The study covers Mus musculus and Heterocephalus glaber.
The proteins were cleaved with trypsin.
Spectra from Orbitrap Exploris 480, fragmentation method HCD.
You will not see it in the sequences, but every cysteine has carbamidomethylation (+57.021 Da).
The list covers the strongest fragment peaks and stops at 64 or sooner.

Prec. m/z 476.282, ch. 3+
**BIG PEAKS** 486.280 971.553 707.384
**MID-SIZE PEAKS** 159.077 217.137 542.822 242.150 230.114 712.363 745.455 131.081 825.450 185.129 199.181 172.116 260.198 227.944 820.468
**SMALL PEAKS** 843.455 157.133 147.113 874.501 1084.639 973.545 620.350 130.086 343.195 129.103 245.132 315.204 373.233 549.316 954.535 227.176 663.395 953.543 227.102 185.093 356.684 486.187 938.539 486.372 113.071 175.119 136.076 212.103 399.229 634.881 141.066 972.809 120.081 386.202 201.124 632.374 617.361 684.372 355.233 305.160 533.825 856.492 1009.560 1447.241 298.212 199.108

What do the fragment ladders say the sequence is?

Precursor neutral mass is 1425.824 Da (m/z 476.282, charge state 3+).

Take water plus a proton (19.018) as the start and read the y series from the C-terminus:
y1 147.113: +128.095 = K
y2 260.198: +113.085 = L/I
y(n) 632.374: +372.176 = a gap consistent with W + W
y(n) 745.455: +113.081 = L/I
y(n) 874.501: +129.046 = E
y(n) 971.553: +97.052 = P
y(n) 1084.639: +113.086 = L/I
Remaining mass between the last y ion and MH+: 342.19 = a gap, perhaps R + W

b ions in order from the N-terminus, measured from a proton (1.007):
b2 159.077: +158.070 = a gap, perhaps A + S, or G + T
b3 230.114: +71.037 = A
b4 343.195: +113.081 = L/I

Partial sequence: <158.070>ALLPEL<372.176>LK. L = Leu or Ile.

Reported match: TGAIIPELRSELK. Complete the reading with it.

158.070 = TG (calculated 158.069)
372.176 = RSE (calculated 372.176)
Its calculated mass is 1425.819 Da, and the precursor gives 1425.824.

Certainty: 99%
Assigned peaks: 486.280 (y(8)++) | 971.553 (y(8)) | 159.077 (b(2)) | 542.822 (y(9)++) | 242.150 (internal GAI) | 230.114 (b(3)) | 712.363 (internal PELRSE) | 745.455 (y(6)) | 131.081 (a(2)) | 185.129 (internal AI) | 199.181 (internal II-CO) | 260.198 (y(2)) | 157.133 (internal AI-CO) | 147.113 (y(1)) | 874.501 (y(7)) | 1084.639 (y(9)) | 130.086 (y(1)-NH3) | 343.195 (b(4)) | 129.103 (y(1)-H2O) | 315.204 (a(4)) | 373.233 (y(6)++) | 954.535 (y(8)-NH3) | 227.176 (internal II) | 663.395 (y(12)++) | 953.543 (y(8)-H2O) | 227.102 (internal PE) | 212.103 (b(3)-H2O) | 634.881 (y(11)++) | 141.066 (b(2)-H2O) | 632.374 (y(5)) | 355.233 (internal GAII) | 856.492 (y(7)-H2O) | 298.212 (internal AII) | 199.108 (internal PE-CO)